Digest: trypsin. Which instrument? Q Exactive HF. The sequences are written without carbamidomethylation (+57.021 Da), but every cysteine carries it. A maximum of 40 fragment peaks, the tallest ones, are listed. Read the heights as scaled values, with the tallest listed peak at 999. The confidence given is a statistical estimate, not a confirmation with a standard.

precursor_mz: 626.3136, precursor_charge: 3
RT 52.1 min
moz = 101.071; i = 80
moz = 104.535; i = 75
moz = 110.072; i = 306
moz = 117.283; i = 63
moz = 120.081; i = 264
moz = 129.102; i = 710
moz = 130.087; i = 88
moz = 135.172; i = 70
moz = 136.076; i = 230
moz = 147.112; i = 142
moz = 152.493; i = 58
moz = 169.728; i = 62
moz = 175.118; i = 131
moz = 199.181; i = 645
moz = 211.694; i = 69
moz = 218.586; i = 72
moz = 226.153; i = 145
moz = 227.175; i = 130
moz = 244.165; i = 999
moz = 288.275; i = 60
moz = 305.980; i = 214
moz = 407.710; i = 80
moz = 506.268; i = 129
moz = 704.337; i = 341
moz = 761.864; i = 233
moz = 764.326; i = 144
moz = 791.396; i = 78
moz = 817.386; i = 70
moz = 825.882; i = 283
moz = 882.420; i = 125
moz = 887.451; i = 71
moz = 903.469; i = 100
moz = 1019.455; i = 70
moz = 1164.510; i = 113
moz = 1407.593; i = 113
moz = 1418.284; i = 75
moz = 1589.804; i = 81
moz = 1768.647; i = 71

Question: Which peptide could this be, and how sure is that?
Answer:
#1 ILQDYRNPLMEMEPK, probability 99%

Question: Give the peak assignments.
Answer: {"147.112": "y1", "244.165": "y2", "764.326": "y6", "704.337": "y11²⁺", "761.864": "y12²⁺", "825.882": "y13²⁺", "882.420": "y14²⁺", "227.175": "b2", "903.469": "b7", "817.386": "b13²⁺", "129.102": "y1-H2O", "130.087": "y1-NH3", "226.153": "y2-H2O", "199.181": "a2", "101.071": "Imm-Q", "136.076": "Imm-Y"}

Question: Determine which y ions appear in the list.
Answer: y1, y2, y6, y11, y12, y13 and y14.

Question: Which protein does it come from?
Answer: Rho guanine nucleotide exchange factor 10-like protein (ARHGEF10L, Q9HCE6), residues 338 to 352.